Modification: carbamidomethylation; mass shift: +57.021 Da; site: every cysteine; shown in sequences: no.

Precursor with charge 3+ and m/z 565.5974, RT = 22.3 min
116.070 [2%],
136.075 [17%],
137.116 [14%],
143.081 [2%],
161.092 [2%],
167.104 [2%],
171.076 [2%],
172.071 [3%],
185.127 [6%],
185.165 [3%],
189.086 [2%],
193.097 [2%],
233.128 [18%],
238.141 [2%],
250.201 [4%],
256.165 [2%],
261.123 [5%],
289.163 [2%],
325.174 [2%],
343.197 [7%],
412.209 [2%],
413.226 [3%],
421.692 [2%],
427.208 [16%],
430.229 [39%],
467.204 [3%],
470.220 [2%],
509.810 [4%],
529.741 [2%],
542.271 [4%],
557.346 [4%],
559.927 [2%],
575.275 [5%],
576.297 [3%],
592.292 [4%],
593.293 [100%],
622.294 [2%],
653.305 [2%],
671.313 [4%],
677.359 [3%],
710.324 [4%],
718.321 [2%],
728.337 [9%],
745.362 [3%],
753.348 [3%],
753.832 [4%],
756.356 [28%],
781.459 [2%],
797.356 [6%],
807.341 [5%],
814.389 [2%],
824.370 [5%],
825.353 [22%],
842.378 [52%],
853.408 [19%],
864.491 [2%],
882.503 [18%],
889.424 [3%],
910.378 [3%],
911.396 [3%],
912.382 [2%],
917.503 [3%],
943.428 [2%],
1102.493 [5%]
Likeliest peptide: K[Label:13C(6)15N(2)]FEEEGNPYYSSAR[Label:13C(6)15N(4)] (99%)
PTMs: a heavy SILAC label on K1 and a heavy SILAC label on R14
Calculated mass: 1693.7703 Da
Mass error: +0.1 ppm
Intensity explained: 74%
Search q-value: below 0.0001
Protein: Methylcrotonoyl-CoA carboxylase beta chain, mitochondrial (MCCC2, Q9HCC0)
Neutral mass: 1693.770 Da
Order not shown by the fragments: K1-E3
Peak assignments:
y5	593.293
b7	842.378
y4	430.229
y6	756.356
b7-NH3	825.353
y7	853.408
PY-CO internal	233.128
imm Y	136.075
y7++	427.208
b6	728.337
y3	343.197
y1	185.127
b7-H2O	824.370
PY internal	261.123
b9	1102.493
b5	671.313
b6-H2O	710.324
b4	542.271
b3	413.226
GN internal	172.071
b8++	470.220
precursor-NH3+++	559.927
y2	256.165
b5-H2O	653.305
b7++	421.692

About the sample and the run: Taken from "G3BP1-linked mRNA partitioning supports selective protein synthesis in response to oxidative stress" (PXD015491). Sample origin: Homo sapiens. Sample details: strain: PC-3; material: cells; extract: streptavidin pull-down of APEX-biotinylated proteins; silac mix: light empty-vector APEX control and heavy APEX-G3BP1. Enzymatic digestion was performed using trypsin. Spectra from Orbitrap Fusion Lumos, fragmentation method HCD.